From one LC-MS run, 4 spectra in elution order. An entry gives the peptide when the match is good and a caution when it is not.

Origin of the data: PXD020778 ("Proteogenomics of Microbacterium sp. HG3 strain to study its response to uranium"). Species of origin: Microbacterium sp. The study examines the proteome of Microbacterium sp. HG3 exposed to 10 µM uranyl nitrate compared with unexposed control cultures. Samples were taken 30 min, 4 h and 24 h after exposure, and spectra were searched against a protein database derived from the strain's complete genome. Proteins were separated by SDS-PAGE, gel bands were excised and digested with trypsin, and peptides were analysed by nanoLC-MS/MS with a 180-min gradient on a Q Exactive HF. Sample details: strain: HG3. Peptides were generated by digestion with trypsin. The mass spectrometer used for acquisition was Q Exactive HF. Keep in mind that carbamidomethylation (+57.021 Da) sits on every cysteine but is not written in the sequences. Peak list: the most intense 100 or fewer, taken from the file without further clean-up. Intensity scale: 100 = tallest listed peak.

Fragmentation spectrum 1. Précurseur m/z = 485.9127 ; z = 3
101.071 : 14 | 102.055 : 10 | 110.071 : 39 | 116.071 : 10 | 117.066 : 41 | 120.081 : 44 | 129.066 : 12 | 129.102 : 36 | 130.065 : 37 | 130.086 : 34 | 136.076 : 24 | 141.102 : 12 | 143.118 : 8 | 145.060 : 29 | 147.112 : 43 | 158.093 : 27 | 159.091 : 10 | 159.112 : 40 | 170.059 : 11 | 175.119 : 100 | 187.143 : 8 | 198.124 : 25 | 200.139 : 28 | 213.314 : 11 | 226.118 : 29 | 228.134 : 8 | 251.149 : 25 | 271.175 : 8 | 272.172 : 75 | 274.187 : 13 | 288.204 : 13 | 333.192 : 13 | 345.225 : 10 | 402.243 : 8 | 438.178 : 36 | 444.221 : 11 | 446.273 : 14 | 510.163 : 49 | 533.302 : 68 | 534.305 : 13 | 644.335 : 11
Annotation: no assignments
Likeliest peptide: no confident match
Observed mass: 1454.716 Da

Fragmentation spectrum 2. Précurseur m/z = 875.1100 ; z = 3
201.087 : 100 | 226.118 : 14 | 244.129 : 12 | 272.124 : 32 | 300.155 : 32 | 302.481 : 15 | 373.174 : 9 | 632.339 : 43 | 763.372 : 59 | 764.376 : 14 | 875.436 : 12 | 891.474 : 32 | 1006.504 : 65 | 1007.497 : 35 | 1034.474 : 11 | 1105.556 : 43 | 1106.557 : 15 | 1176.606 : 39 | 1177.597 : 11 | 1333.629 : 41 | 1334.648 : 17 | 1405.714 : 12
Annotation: no assignments
Likeliest peptide: none found
Observed mass: 2622.308 Da
Some peaks fit a peptide that may have been co-isolated: AEATDGDKFVALDLAVDKMSEQLR/3 at m/z 874.77, with 201.087 -> b2; 272.124 -> b3; 373.174 -> b4; 632.339 -> y5; 763.372 -> y6; 891.474 -> y7; 1006.504 -> y8; 1034.474 -> b10; 1176.606 -> y10; 1333.629 -> b13

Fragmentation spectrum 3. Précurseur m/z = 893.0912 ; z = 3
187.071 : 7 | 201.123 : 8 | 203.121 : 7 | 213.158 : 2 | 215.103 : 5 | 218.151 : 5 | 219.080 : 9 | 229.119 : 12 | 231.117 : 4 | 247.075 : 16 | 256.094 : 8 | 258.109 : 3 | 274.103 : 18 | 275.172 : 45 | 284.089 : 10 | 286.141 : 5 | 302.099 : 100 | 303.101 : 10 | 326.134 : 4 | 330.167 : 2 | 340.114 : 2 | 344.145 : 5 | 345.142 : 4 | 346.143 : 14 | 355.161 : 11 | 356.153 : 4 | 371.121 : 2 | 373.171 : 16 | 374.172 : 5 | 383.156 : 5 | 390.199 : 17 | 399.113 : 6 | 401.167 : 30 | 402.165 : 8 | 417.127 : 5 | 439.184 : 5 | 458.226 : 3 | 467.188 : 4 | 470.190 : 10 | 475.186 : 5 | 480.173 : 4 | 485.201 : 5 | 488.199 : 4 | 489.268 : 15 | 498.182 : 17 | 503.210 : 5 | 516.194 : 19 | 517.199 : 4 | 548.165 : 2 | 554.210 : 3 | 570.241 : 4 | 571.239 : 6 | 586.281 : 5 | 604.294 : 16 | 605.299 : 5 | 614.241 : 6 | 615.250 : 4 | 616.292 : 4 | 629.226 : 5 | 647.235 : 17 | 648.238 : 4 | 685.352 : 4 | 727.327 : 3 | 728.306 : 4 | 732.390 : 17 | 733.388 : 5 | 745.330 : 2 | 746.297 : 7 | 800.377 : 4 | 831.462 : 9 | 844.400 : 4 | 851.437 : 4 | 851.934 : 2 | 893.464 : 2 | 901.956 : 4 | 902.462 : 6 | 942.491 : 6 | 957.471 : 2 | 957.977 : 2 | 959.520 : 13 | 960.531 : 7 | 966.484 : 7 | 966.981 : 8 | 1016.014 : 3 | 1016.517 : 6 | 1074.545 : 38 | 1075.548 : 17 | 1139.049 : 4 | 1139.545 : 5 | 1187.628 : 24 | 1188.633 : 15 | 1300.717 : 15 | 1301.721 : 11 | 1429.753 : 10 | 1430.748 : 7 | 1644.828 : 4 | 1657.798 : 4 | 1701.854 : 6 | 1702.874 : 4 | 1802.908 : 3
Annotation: no assignments
Likeliest peptide: none found
Observed mass: 2676.252 Da

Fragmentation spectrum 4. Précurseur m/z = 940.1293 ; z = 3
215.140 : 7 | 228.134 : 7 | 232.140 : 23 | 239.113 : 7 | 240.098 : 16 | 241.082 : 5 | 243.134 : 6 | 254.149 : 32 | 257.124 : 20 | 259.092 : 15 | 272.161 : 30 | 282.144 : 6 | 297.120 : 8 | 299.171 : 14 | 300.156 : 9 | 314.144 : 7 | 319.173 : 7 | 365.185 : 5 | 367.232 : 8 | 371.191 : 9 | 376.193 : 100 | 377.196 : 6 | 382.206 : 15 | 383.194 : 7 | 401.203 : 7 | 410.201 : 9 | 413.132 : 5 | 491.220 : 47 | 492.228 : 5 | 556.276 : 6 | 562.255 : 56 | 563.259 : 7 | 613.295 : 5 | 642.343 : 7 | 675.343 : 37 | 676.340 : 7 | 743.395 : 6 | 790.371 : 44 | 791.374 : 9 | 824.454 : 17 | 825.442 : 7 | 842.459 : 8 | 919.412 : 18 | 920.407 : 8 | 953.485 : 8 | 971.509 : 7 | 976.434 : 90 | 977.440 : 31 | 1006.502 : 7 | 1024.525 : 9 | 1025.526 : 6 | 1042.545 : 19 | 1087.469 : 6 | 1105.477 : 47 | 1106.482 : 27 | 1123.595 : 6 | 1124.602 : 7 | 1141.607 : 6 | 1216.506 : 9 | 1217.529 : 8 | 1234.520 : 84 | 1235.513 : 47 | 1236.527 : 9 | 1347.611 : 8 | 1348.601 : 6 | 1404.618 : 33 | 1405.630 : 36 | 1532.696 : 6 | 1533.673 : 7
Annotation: no assignments
Likeliest peptide: none found
Observed mass: 2817.366 Da